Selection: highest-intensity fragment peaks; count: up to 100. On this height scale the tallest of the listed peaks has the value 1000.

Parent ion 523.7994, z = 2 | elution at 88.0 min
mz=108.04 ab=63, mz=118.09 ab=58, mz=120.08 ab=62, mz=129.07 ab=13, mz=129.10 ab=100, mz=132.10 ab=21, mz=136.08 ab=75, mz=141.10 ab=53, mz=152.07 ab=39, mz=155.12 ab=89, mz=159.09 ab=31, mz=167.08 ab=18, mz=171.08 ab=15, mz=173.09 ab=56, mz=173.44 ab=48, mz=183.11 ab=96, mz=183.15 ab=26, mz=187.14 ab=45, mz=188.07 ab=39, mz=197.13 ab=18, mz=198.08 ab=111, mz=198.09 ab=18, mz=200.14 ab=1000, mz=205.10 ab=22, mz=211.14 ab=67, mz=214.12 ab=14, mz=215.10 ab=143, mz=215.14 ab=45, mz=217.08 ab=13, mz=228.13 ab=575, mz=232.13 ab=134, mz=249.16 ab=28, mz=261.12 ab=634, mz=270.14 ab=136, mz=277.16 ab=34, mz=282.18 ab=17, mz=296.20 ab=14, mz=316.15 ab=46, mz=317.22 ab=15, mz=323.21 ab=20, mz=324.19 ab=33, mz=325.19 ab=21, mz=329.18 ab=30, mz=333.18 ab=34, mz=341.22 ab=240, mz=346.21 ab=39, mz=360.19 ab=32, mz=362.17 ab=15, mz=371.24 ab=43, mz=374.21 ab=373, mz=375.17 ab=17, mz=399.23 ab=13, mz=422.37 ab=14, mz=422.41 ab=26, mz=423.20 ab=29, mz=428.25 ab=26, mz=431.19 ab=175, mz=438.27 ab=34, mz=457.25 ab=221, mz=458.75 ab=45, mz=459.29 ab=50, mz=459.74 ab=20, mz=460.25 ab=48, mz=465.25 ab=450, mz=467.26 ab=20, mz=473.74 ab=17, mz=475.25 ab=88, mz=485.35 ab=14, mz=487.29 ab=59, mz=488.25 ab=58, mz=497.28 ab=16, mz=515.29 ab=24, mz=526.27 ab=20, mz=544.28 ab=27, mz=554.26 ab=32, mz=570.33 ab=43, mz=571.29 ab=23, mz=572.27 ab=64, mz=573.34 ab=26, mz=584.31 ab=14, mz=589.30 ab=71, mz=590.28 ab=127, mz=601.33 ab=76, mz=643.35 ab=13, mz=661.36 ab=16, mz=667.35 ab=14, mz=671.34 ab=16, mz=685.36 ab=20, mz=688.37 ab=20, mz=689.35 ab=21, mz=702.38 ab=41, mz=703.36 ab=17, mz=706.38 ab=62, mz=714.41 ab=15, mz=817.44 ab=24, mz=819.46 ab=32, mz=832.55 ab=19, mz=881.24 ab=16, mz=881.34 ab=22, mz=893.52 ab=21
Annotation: y1 = 118.09, y2 = 232.13, y3 = 333.18, y6 = 706.38, y7 = 819.46, b2 = 228.13, b3 = 341.22, b4 = 438.27, b5 = 601.33, y2-H2O = 214.12, y2-NH3 = 215.10, y3-NH3 = 316.15, y4-H2O = 428.25, y6-H2O = 688.37, y6-NH3 = 689.35, b3-H2O = 323.21, b3-NH3 = 324.19, b5-NH3 = 584.31, a2 = 200.14, a5 = 573.34, ITN internal = 329.18, IPY internal = 374.21, PYIT internal = 475.25, IIPY internal = 487.29, PYITN internal = 589.30, Y immonium = 136.08
Proposed peptide: NIIPYITNV
Certainty: 0.99
Other possibilities: none
Modified residues: none; Molecular formula: C49H79N11O14; Calculated mass: 1045.5808 Da; Share of listed intensity explained: 45%; Cleavages seen: 7 of 8; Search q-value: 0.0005; Observed mass: 1045.584 Da; Stretches of unproven order: N1-I2

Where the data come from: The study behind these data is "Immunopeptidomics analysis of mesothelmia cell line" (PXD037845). The sample originates from Homo sapiens. Take into account that no protease digestion was applied to these peptides. The mass spectrometer was Orbitrap Fusion.